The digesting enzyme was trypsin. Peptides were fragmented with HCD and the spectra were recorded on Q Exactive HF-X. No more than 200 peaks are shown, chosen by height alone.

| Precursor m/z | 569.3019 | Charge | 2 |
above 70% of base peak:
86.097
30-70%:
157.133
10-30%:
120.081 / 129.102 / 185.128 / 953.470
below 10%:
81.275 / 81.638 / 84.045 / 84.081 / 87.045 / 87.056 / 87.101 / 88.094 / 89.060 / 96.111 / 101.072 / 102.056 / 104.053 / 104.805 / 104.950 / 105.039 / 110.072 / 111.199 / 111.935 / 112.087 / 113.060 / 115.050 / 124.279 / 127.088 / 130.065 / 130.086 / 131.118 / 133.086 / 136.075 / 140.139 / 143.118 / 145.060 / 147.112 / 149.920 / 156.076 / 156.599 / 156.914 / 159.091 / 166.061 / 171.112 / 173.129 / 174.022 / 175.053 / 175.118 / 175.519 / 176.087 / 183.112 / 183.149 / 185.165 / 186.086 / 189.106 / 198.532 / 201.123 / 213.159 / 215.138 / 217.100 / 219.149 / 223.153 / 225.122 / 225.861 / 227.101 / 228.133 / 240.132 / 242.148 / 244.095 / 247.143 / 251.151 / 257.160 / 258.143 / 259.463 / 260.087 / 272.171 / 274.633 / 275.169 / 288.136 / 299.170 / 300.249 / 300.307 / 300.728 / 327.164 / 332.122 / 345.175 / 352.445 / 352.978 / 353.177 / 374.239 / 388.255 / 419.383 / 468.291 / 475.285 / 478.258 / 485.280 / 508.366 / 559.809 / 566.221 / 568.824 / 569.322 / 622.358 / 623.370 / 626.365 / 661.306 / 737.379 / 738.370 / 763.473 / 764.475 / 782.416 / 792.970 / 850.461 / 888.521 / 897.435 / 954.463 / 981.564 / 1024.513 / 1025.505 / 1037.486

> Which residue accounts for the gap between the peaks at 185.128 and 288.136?
The residue mass of cysteine (C) is 103.009, which matches the gap of 103.008.

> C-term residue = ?
Lysine, written K.

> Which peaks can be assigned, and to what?
147.11 (y1+ +K); 275.17 (y2+ +Q); 388.26 (y3+ +L); 475.29 (y4+ +S); 622.36 (y5+ +F); 737.38 (y6+ +D); 850.46 (y7+ +L); 953.47 (y8+ +C); 1024.51 (y9+ +A); 185.13 (b2+ +IA); 288.14 (b3+ +C); 129.10 (y1-H2O+); 130.09 (y1-NH3+); 257.16 (y2-H2O+); 258.14 (y2-NH3+); 157.13 (a2+); 173.13 (internal SL-CO); 175.05 (internal AC); 183.11 (internal SL-H2O); 189.11 (internal CL-CO); 201.12 (internal SL); 217.10 (internal CL); 242.15 (internal LQ); 84.05 (immonium Q-NH3); 84.08 (immonium K-NH3); 86.10 (immonium L/I); 101.07 (immonium Q); 120.08 (immonium F); 87.10 (immonium L/I isotope)

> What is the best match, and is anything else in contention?
#1 IACLDFSLQK [99%]

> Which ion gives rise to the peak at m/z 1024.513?
It is y9+ at m/z 1024.513: the last 9 residues (ACLDFSLQK), charge 1+.

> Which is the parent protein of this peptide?
T-complex protein 1 subunit alpha (TCP1, P17987), residues 234 to 243.